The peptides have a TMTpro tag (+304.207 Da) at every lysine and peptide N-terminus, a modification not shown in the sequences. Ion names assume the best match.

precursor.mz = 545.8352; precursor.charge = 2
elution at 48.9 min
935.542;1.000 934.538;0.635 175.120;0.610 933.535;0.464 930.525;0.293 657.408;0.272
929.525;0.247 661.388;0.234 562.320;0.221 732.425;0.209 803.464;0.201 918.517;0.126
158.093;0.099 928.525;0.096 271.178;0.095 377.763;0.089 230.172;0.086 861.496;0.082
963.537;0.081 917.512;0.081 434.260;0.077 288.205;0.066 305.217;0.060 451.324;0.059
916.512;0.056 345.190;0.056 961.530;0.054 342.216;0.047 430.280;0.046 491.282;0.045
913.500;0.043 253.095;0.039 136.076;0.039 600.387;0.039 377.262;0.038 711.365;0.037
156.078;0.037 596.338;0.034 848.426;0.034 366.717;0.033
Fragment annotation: 175.120 = y1, 657.408 = y7, 661.388 = b4, 562.320 = b3, 732.425 = b5, 803.464 = b6, 158.093 = y1-NH3, 271.178 = y2-NH3, 434.260 = b1, 288.205 = y2, 305.217 = tag ion, 342.216 = y3-NH3, 430.280 = y4, 491.282 = b2, 600.387 = y6
Assignment: EGAVAALR 0.99
Modifications: only the fixed ones
Molecular formula: C41[13C]7H84N12[15N]2O14
Monoisotopic mass: 1089.6467 Da
Precursor mass error: +8.4 ppm
Bonds covered: 7 of 7
Observed mass: 1089.656 Da

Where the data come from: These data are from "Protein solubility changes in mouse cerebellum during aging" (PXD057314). Species sampled: Mus musculus. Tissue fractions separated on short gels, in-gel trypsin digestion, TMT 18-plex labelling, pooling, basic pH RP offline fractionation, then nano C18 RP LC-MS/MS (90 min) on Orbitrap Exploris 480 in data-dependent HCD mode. The digesting enzyme was trypsin. Mass spectrometer Orbitrap Exploris 480, fragmentation HCD.